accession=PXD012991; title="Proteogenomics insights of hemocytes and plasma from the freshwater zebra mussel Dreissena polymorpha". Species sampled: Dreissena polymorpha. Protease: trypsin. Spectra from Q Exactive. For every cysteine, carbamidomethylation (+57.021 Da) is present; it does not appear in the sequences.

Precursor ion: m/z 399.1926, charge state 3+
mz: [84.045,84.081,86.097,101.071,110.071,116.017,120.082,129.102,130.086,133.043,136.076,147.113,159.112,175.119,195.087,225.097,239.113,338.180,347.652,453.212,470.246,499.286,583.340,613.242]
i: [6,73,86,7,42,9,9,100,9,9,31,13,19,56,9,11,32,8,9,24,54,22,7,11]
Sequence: THVDCIASHR
ID confidence: confident, 99%
Formula: C48H78N18O16S
Calculated mass: 1194.5564 Da
Matched intensity: 52%
Backbone bonds with an ion: 6 of 9
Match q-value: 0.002
Protein: aspartate carbamoyltransferase (DPMN_037620, A0A9D4RPC5)
Order not fixed by the main ion series: T1-H2, A7-H9
Ions assigned: 86.097 = Imm-L/I, 175.119 = y1, 470.246 = y4, 110.071 = Imm-H, 239.113 = b2, 453.212 = b4, 225.097 = SH internal, 613.242 = b5, 133.043 = Imm-C(cam), 338.180 = b3, 583.340 = y5